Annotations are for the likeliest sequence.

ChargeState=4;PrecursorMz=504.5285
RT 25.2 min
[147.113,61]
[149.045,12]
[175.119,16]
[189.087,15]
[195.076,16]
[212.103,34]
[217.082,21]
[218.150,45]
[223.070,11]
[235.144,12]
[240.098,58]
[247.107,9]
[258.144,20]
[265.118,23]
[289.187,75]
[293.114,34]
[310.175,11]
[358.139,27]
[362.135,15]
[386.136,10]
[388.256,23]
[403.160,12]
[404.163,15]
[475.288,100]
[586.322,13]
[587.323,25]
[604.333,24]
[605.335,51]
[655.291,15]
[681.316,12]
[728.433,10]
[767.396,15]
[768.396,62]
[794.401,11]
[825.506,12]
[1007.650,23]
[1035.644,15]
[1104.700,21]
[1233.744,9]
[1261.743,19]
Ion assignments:
ion	m/z
y1	147.113
y2	310.175
y5	655.291
b7	825.506
a9	1007.650
b9	1035.644
a11	1233.744
b11	1261.743
Call: IRRSPSKPLPEVTDEYK (probable)
Calculated monoisotopic mass: 2014.0847 Da | Matched intensity: 16% | Bonds covered: 6 of 16 | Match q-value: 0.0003 | Protein match: Lupus La protein (SSB, P05455) | Protein positions: 89-105 | Order not shown by the fragments: I1-K7, P8-L9, P10-E11, T13-E15

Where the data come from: Taxon: Homo sapiens. FFPE kidney sections; glomeruli laser-microdissected, heat-extracted in Tris/zwittergent, reduced (TCEP), alkylated, trypsin/LysC digested; nanoLC C18 80-min gradient, DDA on Orbitrap Exploris 480 or Q Exactive HF. Peptides were produced with trypsin as the protease.